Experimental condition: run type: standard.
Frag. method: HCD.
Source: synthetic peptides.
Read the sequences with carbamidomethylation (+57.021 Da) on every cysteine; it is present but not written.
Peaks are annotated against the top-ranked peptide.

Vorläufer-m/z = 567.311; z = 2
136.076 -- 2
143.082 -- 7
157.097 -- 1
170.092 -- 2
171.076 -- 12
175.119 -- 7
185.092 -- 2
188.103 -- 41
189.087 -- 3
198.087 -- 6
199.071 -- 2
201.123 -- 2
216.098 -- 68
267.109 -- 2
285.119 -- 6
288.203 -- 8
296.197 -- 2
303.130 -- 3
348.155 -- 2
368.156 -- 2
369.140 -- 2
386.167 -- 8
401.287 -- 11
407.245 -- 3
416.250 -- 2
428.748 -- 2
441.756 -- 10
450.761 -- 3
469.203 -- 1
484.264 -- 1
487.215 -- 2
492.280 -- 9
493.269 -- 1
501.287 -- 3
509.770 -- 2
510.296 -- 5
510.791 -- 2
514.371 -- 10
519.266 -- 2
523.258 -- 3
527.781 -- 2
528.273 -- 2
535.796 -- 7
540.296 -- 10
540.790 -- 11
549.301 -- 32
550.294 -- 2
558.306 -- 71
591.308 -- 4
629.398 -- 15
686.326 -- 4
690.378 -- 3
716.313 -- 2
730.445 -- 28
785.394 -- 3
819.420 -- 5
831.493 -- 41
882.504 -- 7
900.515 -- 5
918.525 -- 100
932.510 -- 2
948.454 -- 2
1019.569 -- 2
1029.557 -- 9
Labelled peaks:
175.119: y1
288.203: y2
401.287: y3
514.371: y4
629.398: y5
730.445: y6
831.493: y7
416.250: y7++
918.525: y8
1019.569: y9
216.098: b2
303.130: b3
407.245: y7-H2O++
900.515: y8-H2O
450.761: y8-H2O++
501.287: y9-H2O++
198.087: b2-H2O
199.071: b2-NH3
285.119: b3-H2O
386.167: b4-H2O
487.215: b5-H2O
716.313: b7-NH3
188.103: a2
558.306: precursor-H2O++
171.076: TS-H2O internal
189.087: TS internal
Call: NTSTTDIILR
Estimated confidence: confident, 99%
Modified residues: none; Matched intensity: 73%; Bond coverage: 9 of 9; Precursor neutral mass: 1132.607 Da